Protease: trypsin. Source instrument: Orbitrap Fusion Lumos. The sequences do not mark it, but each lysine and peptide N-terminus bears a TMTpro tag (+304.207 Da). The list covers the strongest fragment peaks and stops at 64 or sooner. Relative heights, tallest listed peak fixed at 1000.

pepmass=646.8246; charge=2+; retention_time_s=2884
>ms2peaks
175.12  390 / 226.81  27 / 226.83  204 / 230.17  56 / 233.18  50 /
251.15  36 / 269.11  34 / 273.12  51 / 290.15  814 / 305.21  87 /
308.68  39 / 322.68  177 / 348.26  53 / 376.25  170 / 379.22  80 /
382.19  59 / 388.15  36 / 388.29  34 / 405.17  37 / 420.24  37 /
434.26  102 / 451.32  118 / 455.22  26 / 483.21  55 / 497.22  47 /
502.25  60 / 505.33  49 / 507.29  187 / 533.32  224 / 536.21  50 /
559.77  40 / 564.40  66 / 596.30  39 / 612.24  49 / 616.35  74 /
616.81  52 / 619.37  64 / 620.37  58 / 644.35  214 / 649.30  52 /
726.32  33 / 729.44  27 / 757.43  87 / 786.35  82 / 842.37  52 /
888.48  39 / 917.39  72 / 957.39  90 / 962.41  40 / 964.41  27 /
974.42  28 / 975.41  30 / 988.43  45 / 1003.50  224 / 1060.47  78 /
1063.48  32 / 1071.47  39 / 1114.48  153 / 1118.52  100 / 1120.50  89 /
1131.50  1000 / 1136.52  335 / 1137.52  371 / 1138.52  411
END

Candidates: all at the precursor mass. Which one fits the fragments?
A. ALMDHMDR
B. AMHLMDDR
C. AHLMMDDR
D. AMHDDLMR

B, i.e. AMHLMDDR.

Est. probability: 99%
Fragment matches: 175.12 y1; 273.12 y2-NH3; 290.15 y2; 305.21 whole tag; 348.26 a1; 376.25 b1; 379.22 b4++; 382.19 internal MHL; 388.15 y3-NH3; 405.17 y3; 497.22 internal HLMD; 502.25 b6++; 507.29 b2; 536.21 y4; 559.77 b7++; 616.35 a3; 644.35 b3; 649.30 y5; 729.44 a4; 757.43 b4; 786.35 y6; 888.48 b5; 917.39 y7; 1003.50 b6; 1118.52 b7